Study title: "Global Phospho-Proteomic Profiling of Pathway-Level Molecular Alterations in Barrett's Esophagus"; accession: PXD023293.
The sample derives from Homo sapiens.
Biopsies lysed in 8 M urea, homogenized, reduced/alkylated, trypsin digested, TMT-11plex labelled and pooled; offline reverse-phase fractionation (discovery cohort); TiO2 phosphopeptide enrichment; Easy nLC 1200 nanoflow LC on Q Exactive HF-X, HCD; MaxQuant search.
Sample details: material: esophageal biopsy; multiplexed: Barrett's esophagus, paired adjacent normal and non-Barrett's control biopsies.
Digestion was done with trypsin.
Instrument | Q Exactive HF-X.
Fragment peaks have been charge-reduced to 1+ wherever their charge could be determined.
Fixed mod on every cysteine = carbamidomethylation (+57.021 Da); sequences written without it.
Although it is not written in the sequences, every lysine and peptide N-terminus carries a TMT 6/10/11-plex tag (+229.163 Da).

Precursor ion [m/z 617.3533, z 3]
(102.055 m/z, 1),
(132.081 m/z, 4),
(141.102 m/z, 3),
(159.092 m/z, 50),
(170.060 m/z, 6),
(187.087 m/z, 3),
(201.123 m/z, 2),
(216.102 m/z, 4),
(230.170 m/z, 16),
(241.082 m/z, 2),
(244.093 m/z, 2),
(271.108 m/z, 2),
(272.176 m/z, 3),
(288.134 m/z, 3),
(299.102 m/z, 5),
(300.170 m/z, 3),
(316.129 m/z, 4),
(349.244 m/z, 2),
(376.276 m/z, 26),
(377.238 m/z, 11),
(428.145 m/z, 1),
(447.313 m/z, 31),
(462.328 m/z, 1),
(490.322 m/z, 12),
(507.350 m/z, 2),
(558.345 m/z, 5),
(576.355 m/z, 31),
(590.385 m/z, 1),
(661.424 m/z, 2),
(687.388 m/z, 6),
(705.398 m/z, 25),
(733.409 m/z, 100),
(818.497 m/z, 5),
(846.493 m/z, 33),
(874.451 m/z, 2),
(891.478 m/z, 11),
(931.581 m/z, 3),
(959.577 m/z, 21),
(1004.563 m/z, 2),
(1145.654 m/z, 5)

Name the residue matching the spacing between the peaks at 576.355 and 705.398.
The gap comes to 129.043. The residue that fits is glutamate (E), residue mass 129.043.

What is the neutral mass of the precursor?
It comes to 1849.038 Da, via (m/z − 1.00728) × 3.

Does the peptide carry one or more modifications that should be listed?
No, none.

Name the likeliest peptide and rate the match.
FLQDILWEEAK
Est. probability: 0.99
Not ruled out: none

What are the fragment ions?
376.276 is y1 +K, 447.313 is y2 +A, 576.355 is y3 +E, 705.398 is y4 +E, 891.478 is y5 +W, 1004.563 is y6 +L, 377.238 is b1 +F, 490.322 is b2 +L, 733.409 is b4 +QD, 846.493 is b5 +I, 959.577 is b6 +L, 1145.654 is b7 +W, 558.345 is y3-18, 687.388 is y4-18, 874.451 is y5-17, 349.244 is a1, 462.328 is a2, 590.385 is a3, 818.497 is a5, 931.581 is a6, 244.093 is int. QD, 272.176 is int. LW-28, 288.134 is int. WE-28, 300.170 is int. LW, 316.129 is int. WE, 102.055 is immonium E, 159.092 is immonium W, 230.170 is tag ion

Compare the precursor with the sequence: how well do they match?
Referenced to the computed m/z of 617.3537, the error is -0.6 ppm.

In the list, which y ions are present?
y1, y2, y3, y4, y5 and y6.

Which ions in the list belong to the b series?
b1, b2, b4, b5, b6 and b7.

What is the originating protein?
Appetite-regulating hormone (GHRL, Q9UBU3), residues 101 to 111.